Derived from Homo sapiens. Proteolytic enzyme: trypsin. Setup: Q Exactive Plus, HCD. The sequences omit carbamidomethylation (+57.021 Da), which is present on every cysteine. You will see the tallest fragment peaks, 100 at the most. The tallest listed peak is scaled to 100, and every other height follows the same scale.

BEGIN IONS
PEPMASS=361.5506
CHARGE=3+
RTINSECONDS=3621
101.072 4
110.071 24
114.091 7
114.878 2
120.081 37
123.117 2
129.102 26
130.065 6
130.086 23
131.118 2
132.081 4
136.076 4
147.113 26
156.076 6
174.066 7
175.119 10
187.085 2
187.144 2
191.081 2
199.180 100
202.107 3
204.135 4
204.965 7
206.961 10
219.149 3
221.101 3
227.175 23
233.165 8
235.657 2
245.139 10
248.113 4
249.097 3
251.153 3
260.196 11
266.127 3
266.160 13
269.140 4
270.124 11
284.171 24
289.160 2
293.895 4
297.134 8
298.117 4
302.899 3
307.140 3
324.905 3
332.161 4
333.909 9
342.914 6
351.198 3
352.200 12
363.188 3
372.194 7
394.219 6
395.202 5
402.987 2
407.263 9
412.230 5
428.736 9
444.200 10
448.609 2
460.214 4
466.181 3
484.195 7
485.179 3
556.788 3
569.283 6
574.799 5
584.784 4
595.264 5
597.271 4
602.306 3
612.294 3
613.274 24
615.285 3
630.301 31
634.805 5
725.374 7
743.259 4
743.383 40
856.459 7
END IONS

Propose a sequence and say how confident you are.
LLLIW[+31.9898]QHK
Assignment confidence: very likely, 90%
Not ruled out: none close

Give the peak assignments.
{"199.18": "a2", "743.38": "y5", "630.30": "y4", "147.11": "y1", "129.10": "y1-H2O", "613.27": "y4-NH3", "284.17": "y2", "110.07": "imm H", "227.18": "b2", "130.09": "y1-NH3", "266.16": "y2-H2O", "428.74": "y6^2", "484.20": "internal W[+31.9898]QH", "856.46": "y6", "372.19": "y5^2", "394.22": "y3-H2O", "412.23": "y3", "395.20": "y3-NH3", "101.07": "imm Q", "332.16": "internal IW[+31.9898]", "307.14": "y4-NH3^2"}

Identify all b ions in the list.
b2.

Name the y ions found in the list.
y1, y2, y3, y4, y5 and y6.